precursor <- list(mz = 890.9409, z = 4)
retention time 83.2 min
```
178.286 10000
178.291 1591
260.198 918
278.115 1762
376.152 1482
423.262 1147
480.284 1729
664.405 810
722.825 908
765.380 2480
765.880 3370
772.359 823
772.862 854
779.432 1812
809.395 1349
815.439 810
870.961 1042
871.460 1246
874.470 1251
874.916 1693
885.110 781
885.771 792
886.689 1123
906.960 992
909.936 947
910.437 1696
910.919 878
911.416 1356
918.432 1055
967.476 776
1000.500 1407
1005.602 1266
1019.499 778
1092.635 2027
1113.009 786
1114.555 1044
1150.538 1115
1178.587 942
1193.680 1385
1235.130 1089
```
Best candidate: YNPEVDTAPHSAFYEVPYDATTSLLDALGYIK - 0.90
Modifications: none | Calculated mass: 3559.7035 Da | Mass error: +8.7 ppm | Protein match: Fumarate reductase iron-sulfur subunit (frdB, P0AC49) | Residues: 14-45 | Order not fixed by the main ion series: Y1-N2, P3-V16, P17-T21, A27-L28, I31-K32
Fragment assignments:
1092.635 → y10
779.432 → y7
278.115 → b2
480.284 → y4
376.152 → internal PYD
1193.680 → y11
911.416 → b16^2 13C
1005.602 → y9
871.460 → y16^2 13C
423.262 → y3
870.961 → y16^2
260.198 → y2
910.919 → b16^2
664.405 → y6

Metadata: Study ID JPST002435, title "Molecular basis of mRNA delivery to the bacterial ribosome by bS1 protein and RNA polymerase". Source species: Escherichia coli. Recorded for this sample: fraction: peptide SEC fraction 6. Proteolytic enzyme: trypsin. Mass spectrometer Orbitrap Fusion Lumos, fragmentation HCD.